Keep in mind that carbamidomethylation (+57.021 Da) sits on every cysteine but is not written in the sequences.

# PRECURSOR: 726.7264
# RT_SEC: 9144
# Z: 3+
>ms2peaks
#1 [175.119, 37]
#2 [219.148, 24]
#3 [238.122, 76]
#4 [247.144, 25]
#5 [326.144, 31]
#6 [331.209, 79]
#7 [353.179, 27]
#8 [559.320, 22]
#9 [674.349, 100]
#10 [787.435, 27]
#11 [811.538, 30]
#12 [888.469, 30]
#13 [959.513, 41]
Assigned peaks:
y1 175.12
y3 331.21
y5 559.32
y6 674.35
y7 787.44
y8 888.47
y9 959.51
b2 247.14
a2 219.15
Hits: {"VFMKPGLPTTFATLDIDGVR": "good, 90%"}
Cleavages seen: 8 of 19; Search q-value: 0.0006; Protein match: Gephyrin (Gphn, Q8BUV3); Position in protein: 632-651; Taxon: Mus musculus; Residues whose order the peaks leave open: V1-F2, M3-F11, I16-D17, G18-V19

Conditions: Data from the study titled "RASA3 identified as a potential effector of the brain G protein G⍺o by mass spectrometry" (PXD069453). Sample origin: Mus musculus. Sample details: material: whole brain lysate immunoprecipitate; treatment: anti-Gαo IP, GDP; dose: 100 µM nucleotide; extract: gel plug in-gel tryptic digest. The protease used was trypsin. Instrument used: Q Exactive Plus.